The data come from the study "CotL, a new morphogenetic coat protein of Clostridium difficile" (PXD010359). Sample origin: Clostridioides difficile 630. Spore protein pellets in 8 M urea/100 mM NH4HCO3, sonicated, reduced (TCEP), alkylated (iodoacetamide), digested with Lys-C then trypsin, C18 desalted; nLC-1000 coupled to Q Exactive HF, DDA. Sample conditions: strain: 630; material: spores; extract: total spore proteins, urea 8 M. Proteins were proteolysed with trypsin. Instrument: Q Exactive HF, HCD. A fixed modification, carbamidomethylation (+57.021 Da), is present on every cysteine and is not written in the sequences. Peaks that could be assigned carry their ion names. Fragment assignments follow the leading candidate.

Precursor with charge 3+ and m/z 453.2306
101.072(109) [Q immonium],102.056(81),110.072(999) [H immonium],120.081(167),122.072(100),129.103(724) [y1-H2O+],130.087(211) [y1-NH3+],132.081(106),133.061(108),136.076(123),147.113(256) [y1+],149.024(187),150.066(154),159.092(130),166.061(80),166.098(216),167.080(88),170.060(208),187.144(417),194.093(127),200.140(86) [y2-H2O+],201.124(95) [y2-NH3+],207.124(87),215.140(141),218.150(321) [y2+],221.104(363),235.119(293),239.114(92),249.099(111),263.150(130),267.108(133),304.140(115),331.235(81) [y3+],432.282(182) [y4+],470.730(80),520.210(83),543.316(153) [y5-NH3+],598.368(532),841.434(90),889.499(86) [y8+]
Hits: {"M(+15.99)SPHTDIQTIAK": "good, 90%"}
PTMs: oxidation on M1
Elemental formula: C57H96N16O20S
Theoretical neutral mass: 1356.6708 Da
Observed mass: 1356.670 Da
Residues whose order the peaks leave open: M1-H4, T5-Q8